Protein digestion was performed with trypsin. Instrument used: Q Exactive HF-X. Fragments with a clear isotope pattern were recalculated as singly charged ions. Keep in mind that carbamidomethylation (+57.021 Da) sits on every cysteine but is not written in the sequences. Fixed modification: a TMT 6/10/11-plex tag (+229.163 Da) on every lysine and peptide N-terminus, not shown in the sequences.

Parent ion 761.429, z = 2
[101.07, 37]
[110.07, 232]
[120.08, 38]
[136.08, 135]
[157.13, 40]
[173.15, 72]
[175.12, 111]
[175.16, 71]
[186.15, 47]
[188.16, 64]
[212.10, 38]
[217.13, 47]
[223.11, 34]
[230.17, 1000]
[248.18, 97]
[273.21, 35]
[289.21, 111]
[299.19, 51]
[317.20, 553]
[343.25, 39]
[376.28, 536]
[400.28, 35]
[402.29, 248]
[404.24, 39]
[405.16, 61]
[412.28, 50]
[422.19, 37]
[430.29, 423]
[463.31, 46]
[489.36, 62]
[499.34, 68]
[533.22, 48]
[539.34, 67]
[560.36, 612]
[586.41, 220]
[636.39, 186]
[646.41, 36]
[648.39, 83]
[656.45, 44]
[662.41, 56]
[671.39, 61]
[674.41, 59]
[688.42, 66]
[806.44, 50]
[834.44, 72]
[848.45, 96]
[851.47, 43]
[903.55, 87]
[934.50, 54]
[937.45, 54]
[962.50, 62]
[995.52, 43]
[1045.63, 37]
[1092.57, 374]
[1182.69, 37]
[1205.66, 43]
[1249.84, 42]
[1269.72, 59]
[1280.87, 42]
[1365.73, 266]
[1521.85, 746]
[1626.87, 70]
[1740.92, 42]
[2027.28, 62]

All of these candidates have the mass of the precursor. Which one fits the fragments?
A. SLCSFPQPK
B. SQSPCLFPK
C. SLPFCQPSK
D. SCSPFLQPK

C, SLPFCQPSK.

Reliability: 99%
Ion assignments:
ion	m/z
cleaved tag	230.17
p	1521.85
y3	560.36
b1	317.20
y1	376.28
b2	430.29
y7	1092.57
a2	402.29
a1	289.21
y5	848.45
b5	834.44
a3	499.34
y4	688.42
b6	962.50
y4-NH3	671.39
int(PFC)	405.16
b4	674.41
a6	934.50
b2-H2O	412.28
a5	806.44
int(PFCQ)	533.22
y2	463.31
y8	1205.66
y6	995.52
imm. F	120.08
imm. Q	101.07
a4	646.41